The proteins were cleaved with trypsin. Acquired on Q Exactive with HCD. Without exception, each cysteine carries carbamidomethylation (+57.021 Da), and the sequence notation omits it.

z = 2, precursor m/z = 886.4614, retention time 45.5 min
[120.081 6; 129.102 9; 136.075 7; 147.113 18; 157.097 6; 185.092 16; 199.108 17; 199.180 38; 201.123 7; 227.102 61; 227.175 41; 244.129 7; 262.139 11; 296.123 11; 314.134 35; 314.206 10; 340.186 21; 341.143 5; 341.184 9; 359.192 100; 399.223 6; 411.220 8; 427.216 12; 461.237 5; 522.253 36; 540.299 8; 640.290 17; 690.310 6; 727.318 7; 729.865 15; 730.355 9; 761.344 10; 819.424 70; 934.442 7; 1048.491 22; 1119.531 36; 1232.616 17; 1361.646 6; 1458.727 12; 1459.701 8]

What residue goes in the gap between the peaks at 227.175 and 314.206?
The difference is 87.031, which corresponds to serine (S), residue mass 87.032.

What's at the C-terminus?
Lysine [K].

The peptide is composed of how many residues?
16 residues in total.

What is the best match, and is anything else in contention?
LLSPEIANDPSLYPDK (almost certain, 99%)

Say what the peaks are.
y1-H2O 129.10; immonium Y 136.08; y1 147.11; int SP-CO 157.10; int SP 185.09; int PE-CO 199.11; a2 199.18; int LS 201.12; int PE 227.10; b2 227.18; y2-H2O 244.13; y2 262.14; int SPE-H2O 296.12; int SPE 314.13; b3 314.21; int PEI 340.19; y3-H2O 341.18; y3 359.19; int PEIA 411.22; int LSPE 427.22; int PSLY 461.24; y4 522.25; b5 540.30; int PEIAND 640.29; y13++ 729.87; y7 819.42; y8 934.44; y9 1048.49; y10 1119.53; y11 1232.62; y12 1361.65; y13 1458.73

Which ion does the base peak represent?
The ion y3 accounts for m/z 359.192: the last 3 residues (PDK), charge 1+.

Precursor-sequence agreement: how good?
Taking 886.4593 as the calculated m/z, the error equals +2.4 ppm.

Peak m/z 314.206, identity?
mz=314.206; ion=b3; description=the first 3 residues (LLS), charge 1+

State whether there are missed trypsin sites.
Zero.